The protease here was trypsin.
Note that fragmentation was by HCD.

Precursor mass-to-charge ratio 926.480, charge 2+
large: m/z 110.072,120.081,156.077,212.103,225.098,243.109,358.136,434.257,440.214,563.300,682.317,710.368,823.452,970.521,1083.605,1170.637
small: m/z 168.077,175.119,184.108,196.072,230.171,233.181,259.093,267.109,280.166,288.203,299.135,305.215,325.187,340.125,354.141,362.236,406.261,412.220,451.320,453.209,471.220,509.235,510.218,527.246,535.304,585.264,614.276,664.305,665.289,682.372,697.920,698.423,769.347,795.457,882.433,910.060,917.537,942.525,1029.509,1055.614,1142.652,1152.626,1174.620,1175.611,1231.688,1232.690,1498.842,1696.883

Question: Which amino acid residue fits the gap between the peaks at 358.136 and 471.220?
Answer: They sit 113.084 apart, and that matches leucine or isoleucine (L/I) (residue mass 113.084).

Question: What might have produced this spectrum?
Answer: (tmtpro)-EEFLFLSPNLDSH
Match confidence: 99%

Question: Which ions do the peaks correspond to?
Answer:
* 110.07 = immonium H
* 120.08 = immonium F
* 156.08 = y1
* 184.11 = internal-PN-CO
* 212.10 = internal-PN
* 225.10 = y2-H2O
* 243.11 = y2
* 299.14 = internal-SPN
* 305.22 = intact tag
* 325.19 = internal-PNL
* 340.13 = y3-H2O
* 358.14 = y3
* 406.26 = a1
* 412.22 = internal-LSPN
* 434.26 = b1
* 440.21 = internal-PNLD
* 453.21 = y4-H2O
* 471.22 = y4
* 527.25 = internal-PNLDS
* 535.30 = a2
* 563.30 = b2
* 585.26 = y5
* 664.31 = y6-H2O
* 665.29 = y6-NH3
* 682.32 = y6
* 682.37 = a3
* 710.37 = b3
* 769.35 = y7
* 795.46 = a4
* 823.45 = b4
* 882.43 = y8
* 942.53 = a5
* 970.52 = b5
* 1029.51 = y9
* 1055.61 = a6
* 1083.61 = b6
* 1152.63 = b7-H2O
* 1170.64 = b7
* 1696.88 = b12

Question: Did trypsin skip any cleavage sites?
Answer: No.

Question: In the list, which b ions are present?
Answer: b1, b2, b3, b4, b5, b6, b7 and b12.

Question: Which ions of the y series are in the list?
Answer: y1, y2, y3, y4, y5, y6, y7, y8 and y9.

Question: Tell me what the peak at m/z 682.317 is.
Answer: At m/z 682.317 the ion is y6, which denotes the last 6 residues (PNLDSH), charge 1+.